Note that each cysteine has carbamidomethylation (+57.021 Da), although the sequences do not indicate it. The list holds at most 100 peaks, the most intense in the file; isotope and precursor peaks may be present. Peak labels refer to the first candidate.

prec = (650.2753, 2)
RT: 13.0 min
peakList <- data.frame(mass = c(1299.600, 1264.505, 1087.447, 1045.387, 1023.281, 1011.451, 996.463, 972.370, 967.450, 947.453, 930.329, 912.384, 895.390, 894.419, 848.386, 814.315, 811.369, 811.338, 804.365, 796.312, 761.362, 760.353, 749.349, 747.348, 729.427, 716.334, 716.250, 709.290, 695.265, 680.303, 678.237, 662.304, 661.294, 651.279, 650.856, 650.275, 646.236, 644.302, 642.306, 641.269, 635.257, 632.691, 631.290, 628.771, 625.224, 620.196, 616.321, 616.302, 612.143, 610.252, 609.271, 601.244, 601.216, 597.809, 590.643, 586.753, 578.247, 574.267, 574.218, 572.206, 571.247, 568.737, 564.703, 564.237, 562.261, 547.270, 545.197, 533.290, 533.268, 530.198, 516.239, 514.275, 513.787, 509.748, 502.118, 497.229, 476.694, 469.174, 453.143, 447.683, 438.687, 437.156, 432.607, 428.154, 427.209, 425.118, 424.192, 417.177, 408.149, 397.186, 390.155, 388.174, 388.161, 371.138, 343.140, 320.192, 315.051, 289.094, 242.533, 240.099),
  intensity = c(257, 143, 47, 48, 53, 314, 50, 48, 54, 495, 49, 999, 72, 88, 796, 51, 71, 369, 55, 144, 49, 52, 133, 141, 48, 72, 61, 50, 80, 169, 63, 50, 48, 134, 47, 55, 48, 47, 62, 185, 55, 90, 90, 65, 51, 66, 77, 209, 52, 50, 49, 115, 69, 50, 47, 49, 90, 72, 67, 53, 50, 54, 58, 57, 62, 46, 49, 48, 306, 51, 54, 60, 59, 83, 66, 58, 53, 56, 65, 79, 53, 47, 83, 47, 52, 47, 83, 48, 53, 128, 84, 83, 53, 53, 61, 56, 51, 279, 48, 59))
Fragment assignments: y7 at 912.384, y7-CH4SO at 848.386, y8-CH4SO at 947.453, y6 at 811.338, y8 at 1011.451, y4 at 533.268, b2 at 289.094, y5-CH4SO at 616.302, precursor-H2O++ at 641.269, y5 at 680.303, y8-H2O++ at 497.229, precursor++ at 650.275, y4-NH3 at 516.239, b3-NH3 at 371.138, b3 at 388.161
First choice: CQVTMM[+15.9949]TQER (prob. 95%)
Bonds covered: 5 of 9; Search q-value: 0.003

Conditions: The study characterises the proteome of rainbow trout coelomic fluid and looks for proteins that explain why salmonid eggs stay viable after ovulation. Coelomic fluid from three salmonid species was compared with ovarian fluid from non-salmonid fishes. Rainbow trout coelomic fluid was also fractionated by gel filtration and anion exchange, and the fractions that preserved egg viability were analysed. Cleaved with trypsin. Instrument for these spectra: timsTOF Pro.